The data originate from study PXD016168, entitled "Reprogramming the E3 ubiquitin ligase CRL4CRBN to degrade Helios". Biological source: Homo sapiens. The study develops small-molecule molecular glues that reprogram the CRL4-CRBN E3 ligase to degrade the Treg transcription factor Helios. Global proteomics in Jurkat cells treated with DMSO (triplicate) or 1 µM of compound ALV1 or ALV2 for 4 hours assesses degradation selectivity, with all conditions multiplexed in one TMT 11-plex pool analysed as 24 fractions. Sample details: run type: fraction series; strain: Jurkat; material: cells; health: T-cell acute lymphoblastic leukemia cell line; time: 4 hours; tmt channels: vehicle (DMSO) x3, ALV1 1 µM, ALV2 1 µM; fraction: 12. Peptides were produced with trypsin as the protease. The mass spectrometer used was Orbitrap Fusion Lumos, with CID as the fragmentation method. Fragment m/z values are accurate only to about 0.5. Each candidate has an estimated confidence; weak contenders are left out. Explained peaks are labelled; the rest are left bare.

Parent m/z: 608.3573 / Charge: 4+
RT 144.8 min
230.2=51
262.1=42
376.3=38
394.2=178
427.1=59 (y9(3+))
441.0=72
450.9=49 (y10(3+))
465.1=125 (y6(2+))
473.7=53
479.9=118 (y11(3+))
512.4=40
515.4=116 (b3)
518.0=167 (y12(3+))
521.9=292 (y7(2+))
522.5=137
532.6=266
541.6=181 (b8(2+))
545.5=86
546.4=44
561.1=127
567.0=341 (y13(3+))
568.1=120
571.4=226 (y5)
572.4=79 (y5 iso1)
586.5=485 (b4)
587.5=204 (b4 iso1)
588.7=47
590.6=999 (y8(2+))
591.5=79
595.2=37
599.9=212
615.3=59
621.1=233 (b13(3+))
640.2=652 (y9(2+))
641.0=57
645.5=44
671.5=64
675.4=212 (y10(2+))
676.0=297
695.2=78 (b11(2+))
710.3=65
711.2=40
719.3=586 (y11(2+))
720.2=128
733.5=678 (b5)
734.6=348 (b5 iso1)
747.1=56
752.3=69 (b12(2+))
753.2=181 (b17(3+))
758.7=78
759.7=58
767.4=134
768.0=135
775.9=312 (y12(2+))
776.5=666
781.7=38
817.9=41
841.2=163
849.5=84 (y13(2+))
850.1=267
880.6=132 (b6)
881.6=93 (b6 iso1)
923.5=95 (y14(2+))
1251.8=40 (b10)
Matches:
* (+229.16)-ATLAFFNSAVHNK(+229.16)PSLVR, probability 99%
Modifications: a TMT 6/10/11-plex tag on the N-terminus and a TMT 6/10/11-plex tag on K13
Theoretical neutral mass: 2429.3949 Da
Mass error: +2.1 ppm
Explained intensity: 64%
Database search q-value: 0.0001
Organism: Homo sapiens
Measured neutral mass: 2429.400 Da